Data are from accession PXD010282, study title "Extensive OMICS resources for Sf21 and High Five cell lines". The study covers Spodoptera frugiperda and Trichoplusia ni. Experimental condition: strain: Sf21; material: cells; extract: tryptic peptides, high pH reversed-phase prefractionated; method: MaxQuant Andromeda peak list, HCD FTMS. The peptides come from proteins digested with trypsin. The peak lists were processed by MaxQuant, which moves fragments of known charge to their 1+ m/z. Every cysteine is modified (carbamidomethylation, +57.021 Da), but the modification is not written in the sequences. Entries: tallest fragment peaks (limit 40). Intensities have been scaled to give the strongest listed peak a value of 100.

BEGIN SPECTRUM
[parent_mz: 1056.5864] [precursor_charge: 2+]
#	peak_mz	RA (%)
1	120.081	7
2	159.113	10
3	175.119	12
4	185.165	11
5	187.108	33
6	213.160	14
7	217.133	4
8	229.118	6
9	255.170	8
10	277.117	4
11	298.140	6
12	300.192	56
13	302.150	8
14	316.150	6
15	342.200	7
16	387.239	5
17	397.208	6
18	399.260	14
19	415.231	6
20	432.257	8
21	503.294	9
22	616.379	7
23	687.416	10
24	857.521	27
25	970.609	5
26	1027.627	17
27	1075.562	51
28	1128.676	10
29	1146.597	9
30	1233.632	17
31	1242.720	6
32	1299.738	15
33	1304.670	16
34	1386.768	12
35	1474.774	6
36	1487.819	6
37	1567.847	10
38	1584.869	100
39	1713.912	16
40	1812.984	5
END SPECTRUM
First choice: SVIVEPTSGNTGIGLALASAVR - confident, 99%
Modified residues: none
Formula: C91H158N26O31
Monoisotopic mass: 2111.1586 Da
Precursor error: -0.2 ppm
Matched intensity: 74%
Observed mass: 2111.158 Da
Labelled peaks: 175.119: y1, 432.257: y4, 503.294: y5, 616.379: y6, 687.416: y7, 857.521: y9, 970.609: y10, 1027.627: y11, 1128.676: y12, 1242.720: y13, 1299.738: y14, 1386.768: y15, 1487.819: y16, 1584.869: y17, 1713.912: y18, 1812.984: y19, 187.108: b2, 300.192: b3, 399.260: b4, 415.231: y4-NH3, 1567.847: y17-NH3, 159.113: a2, 185.165: int. VI-CO, 213.160: int. VI, 229.118: int. VE, 342.200: int. IVE